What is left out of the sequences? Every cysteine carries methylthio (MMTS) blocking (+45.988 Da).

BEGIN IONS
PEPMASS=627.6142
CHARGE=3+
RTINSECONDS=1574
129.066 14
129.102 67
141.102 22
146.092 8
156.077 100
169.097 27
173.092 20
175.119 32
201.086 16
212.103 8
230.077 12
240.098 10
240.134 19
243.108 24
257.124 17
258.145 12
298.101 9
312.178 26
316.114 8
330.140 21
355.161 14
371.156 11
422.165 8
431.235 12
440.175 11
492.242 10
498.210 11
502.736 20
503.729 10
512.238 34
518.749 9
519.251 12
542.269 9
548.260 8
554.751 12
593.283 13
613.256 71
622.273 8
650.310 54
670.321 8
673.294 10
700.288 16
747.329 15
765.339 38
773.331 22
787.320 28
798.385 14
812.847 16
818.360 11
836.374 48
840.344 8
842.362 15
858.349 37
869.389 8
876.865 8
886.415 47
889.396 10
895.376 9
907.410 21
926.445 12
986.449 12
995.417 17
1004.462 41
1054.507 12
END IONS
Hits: {"KEGEEAELHASSPGESSH": 0.99}
Modifications: none
Molecular formula: C76H117N23O33
Error: +1.3 ppm
Explained intensity: 41%
Cleavages seen: 11 of 17
Species: Marchantia polymorpha
Measured neutral mass: 1879.821 Da
Specificity: one end was not made by the enzyme
Assignments: 156.077 y1 | 240.134 b2-H2O | 243.108 y2 | 258.145 b2 | 298.101 int(EGE-H2O) | 316.114 int(EGE) | 330.140 y3 | 371.156 int(SPGE) | 498.210 y10++ | 503.729 b9-NH3++ | 512.238 b9++ | 554.751 y11++ | 613.256 y6 | 700.288 y7 | 773.331 b7 | 787.320 y8 | 840.344 y9-H2O | 858.349 y9 | 869.389 b8-NH3 | 876.865 y17++ | 886.415 b8 | 995.417 y10

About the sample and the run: Source species: Marchantia polymorpha. For digestion, trypsin was used. The instrument was Orbitrap Exploris 480, and the fragmentation method was HCD.